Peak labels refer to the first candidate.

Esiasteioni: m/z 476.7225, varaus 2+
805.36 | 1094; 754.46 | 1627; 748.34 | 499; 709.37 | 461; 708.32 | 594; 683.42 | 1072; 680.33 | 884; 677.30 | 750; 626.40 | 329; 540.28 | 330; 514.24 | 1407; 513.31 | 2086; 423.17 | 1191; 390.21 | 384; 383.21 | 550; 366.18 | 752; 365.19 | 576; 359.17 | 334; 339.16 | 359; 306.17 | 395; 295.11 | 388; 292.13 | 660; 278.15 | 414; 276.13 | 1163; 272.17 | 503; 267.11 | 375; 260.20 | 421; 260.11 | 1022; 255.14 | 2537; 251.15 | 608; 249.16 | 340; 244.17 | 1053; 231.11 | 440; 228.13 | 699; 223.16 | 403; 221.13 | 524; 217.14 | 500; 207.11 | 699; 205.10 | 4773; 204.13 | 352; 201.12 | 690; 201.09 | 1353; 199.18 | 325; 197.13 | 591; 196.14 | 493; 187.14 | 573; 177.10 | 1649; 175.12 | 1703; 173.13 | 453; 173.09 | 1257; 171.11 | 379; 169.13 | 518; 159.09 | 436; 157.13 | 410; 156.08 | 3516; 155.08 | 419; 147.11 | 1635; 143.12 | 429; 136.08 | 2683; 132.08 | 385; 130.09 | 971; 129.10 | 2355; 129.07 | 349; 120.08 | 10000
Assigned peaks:
120.08 imm(F)
129.07 internal GA
136.08 imm(Y)
156.08 y1
177.10 a2
205.10 b2
228.13 internal QV
255.14 y2
260.11 internal MQ
267.11 internal YM-CO
276.13 b3
292.13 internal GAY
295.11 internal YM
339.16 y5++
359.17 internal MQV
365.19 y3-H2O
383.21 y3
423.17 internal YMQ
514.24 y4
677.30 y5
748.34 y6
805.36 y7
Best match: FGAYMQVH
Confidence in the match: confident, 99%
Modifications: none
Calculated mass: 951.4273 Da
Precursor error: +3.3 ppm
Explained intensity: 54%
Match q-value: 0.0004
From protein: D-aminoacyl-tRNA deacylase 1 (DTD1, Q8TEA8)
Organism: Homo sapiens
Observed mass: 951.430 Da
Specificity: one end was not made by the enzyme
Residues the ladder does not order: none

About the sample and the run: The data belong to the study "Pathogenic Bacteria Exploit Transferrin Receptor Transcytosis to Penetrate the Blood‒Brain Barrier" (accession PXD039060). This one is from Homo sapiens. The sample: strain: HBMEC (human brain microvascular endothelial cells). Digestion: trypsin. Instrument: Q Exactive HF (fragmentation by HCD).